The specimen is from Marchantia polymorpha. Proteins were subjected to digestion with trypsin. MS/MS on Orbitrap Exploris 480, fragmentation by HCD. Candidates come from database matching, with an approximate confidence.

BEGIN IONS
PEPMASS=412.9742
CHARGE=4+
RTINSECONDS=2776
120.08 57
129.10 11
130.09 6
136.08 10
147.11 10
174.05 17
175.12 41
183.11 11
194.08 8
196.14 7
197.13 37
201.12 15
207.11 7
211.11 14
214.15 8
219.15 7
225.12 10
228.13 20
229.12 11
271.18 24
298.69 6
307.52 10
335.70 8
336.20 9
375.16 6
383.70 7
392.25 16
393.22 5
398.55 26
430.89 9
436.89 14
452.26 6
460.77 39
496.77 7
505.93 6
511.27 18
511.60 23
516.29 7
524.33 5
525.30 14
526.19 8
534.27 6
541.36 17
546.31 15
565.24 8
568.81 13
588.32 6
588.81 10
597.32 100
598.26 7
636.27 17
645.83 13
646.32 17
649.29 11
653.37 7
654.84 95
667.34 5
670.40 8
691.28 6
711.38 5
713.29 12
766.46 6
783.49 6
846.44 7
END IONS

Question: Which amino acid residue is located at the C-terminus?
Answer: It is arginine (R).

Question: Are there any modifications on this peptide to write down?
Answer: Nope.

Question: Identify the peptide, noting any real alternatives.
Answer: VQLDGSEHIEPIRR
ID confidence: 99%
Close rivals: none

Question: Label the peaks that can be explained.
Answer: 597.32 -> y10^2+, 654.84 -> y11^2+, 175.12 -> y1, 460.77 -> y7^2+, 398.55 -> y10^3+, 271.18 -> y4^2+, 228.13 -> b2, 646.32 -> y11-NH3^2+, 541.36 -> y4, 392.25 -> y6^2+, 201.12 -> int. LD-CO, 436.89 -> y11^3+, 211.11 -> b2-NH3, 525.30 -> y8^2+, 645.83 -> y11-H2O^2+, 568.81 -> y9^2+, 229.12 -> int. LD, 588.81 -> y10-NH3^2+, 307.52 -> y7^3+, 670.40 -> y5, 335.70 -> y5^2+, 516.29 -> y8-H2O^2+, 653.37 -> y5-NH3, 766.46 -> y6-NH3, 588.32 -> y10-H2O^2+, 452.26 -> y7-NH3^2+, 783.49 -> y6, 524.33 -> y4-NH3, 711.38 -> y12^2+

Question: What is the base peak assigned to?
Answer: The peak at m/z 597.32 is the ion y10^2+, which here means the last 10 residues (GSEHIEPIRR), charge 2+.

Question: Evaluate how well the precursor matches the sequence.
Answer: The m/z calculates to 412.9746, so the error is -1.0 ppm.

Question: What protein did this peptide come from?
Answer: non-specific serine/threonine protein kinase (AXG93_2587s1380, A0A176WSA1), residues 690 to 703.

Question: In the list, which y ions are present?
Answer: y1, y4, y5, y6, y7, y8, y9, y10, y11 and y12.